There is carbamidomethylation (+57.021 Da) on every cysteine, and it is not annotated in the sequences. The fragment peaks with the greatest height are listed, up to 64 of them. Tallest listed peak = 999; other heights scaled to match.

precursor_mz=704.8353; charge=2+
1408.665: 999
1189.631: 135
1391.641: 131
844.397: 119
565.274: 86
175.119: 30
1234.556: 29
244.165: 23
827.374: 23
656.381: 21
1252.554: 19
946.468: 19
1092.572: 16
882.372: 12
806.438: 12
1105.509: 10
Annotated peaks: precursor = 1408.665, b7 = 844.397, y4 = 565.274, y1 = 175.119, b10 = 1234.556, b7-NH3 = 827.374, y10 = 1252.554, y7 = 882.372, b9 = 1105.509
First choice: RLQEAMDFNER
Certainty: very strong, 99%
Could also be: none in contention
Mods: none
Chemical formula: C58H93N19O20S
Calculated mass: 1407.6565 Da
Matched intensity: 79%

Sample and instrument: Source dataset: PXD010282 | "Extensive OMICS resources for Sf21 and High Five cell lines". The study's record names Spodoptera frugiperda and Trichoplusia ni. Experimental condition: strain: High Five; material: cells; extract: tryptic peptides, high pH reversed-phase prefractionated; method: MaxQuant Andromeda peak list, HCD FTMS. Digestion protease: trypsin. The software merged each recognised isotope cluster into one peak at charge 1.